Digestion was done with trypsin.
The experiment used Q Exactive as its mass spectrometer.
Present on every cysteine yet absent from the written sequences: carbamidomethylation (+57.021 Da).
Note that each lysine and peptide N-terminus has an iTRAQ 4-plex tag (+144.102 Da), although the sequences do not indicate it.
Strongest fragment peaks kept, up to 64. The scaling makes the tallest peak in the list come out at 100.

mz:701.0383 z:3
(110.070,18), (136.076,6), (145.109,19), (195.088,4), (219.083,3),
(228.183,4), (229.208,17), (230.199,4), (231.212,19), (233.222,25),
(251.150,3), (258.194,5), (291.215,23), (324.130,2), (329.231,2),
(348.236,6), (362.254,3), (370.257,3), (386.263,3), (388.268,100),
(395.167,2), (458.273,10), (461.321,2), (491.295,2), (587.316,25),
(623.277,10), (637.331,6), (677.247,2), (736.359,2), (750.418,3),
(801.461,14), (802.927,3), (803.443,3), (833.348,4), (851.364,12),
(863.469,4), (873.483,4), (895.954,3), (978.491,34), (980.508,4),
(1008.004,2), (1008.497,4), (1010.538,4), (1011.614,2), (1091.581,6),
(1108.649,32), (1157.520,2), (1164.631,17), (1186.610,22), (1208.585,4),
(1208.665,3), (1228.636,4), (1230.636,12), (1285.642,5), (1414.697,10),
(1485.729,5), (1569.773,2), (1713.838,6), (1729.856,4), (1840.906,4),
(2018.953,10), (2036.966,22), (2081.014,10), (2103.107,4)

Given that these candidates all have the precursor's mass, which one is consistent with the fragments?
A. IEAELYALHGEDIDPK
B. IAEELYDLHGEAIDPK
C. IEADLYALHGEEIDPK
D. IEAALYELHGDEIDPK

IAEELYDLHGEAIDPK, choice B. Matching b and y ions: 8 for A, 15 for B, 6 for C and 6 for D.

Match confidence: 99%
Matched peaks:
y2: 388.268
b7: 978.491
b4: 587.316
y1: 291.215
intact tag: 145.109
Imm-H: 110.070
b11: 1414.697
b3: 458.273
Imm-Y: 136.076
b14: 1713.838
b8: 1091.581
b1: 258.194
b12: 1485.729
b6: 863.469
a1: 230.199
y8: 1010.538
y7: 873.483
internal HG: 195.088
b9: 1228.636
internal LH: 251.150
y2-H2O: 370.257
b2: 329.231
internal HGE: 324.130
internal HGEA: 395.167